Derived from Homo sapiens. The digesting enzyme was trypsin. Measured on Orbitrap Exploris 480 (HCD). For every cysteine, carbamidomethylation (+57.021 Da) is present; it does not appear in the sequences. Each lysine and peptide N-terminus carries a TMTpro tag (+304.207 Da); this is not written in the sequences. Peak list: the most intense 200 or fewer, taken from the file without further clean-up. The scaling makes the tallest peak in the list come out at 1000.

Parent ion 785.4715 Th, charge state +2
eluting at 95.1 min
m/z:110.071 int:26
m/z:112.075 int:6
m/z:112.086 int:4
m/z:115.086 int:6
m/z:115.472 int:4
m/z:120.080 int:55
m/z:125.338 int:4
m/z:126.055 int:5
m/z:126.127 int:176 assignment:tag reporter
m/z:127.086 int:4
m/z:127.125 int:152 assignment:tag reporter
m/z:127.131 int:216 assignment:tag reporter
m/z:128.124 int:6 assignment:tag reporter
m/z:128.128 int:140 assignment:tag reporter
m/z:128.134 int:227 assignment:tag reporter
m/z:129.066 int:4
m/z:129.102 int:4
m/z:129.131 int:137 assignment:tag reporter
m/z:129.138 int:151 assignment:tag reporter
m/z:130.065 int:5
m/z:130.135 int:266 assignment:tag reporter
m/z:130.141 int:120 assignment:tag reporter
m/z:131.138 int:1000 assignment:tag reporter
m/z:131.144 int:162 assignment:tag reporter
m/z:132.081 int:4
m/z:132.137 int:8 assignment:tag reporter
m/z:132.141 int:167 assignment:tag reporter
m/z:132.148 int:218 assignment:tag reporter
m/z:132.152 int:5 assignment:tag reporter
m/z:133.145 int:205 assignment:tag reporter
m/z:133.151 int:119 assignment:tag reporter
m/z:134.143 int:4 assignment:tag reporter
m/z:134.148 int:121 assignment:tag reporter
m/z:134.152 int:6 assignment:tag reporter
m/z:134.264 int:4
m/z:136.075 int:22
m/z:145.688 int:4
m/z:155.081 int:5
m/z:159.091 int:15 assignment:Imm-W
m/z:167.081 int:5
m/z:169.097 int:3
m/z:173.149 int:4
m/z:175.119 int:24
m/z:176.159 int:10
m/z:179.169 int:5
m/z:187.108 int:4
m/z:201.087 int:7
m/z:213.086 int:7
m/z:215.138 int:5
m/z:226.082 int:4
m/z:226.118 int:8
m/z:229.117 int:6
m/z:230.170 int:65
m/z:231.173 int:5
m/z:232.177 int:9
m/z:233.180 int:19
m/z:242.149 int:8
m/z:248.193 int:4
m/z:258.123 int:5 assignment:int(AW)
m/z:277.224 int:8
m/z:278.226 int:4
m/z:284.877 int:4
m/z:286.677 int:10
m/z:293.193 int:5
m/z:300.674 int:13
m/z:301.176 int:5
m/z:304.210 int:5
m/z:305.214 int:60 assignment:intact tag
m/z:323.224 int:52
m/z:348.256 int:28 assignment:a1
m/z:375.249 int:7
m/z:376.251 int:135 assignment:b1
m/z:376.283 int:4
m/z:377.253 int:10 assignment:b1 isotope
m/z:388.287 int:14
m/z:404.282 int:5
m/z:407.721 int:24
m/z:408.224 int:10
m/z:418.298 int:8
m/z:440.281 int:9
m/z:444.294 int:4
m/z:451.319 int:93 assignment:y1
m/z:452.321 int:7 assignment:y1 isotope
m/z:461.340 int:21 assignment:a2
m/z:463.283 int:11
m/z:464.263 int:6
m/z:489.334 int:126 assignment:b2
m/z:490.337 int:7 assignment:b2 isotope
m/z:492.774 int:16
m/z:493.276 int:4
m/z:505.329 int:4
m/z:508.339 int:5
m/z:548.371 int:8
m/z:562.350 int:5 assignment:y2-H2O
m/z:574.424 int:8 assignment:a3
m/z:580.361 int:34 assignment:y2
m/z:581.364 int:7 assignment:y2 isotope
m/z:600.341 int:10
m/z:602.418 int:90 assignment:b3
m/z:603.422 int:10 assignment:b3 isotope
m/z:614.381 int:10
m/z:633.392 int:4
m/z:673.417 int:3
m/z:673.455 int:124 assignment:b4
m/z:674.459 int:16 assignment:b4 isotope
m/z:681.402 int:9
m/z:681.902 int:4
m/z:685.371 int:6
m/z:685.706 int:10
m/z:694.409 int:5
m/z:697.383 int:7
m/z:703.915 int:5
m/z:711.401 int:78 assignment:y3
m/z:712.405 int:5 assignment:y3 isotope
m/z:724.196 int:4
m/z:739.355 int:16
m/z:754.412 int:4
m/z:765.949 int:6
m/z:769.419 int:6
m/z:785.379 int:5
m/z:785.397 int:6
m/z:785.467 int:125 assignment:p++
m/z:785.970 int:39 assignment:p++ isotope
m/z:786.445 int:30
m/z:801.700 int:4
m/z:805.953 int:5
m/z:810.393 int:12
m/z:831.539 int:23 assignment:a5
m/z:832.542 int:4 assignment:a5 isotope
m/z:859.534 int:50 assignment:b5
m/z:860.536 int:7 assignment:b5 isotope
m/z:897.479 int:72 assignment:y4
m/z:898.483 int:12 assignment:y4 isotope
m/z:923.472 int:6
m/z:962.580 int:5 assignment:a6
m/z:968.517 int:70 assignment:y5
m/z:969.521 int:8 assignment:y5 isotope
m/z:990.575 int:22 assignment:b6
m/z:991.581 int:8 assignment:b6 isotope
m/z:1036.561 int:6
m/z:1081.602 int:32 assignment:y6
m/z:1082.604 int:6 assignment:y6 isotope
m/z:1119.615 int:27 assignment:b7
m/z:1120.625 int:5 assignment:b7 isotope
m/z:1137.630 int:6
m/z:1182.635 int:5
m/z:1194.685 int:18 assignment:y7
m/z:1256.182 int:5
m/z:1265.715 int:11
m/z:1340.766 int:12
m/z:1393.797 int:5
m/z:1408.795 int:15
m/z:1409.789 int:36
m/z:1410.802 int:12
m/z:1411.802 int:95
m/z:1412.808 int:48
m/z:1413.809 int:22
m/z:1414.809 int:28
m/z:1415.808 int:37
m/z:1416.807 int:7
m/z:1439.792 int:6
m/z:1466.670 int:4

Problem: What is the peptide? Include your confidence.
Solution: AIIAWMEK (prob. 0.99)

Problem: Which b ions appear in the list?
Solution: b1, b2, b3, b4, b5, b6 and b7.

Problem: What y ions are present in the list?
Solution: y1, y2, y3, y4, y5, y6 and y7.

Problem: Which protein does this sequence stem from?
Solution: Adipocyte enhancer-binding protein 1 (AEBP1, Q8IUX7), residues 746 to 753.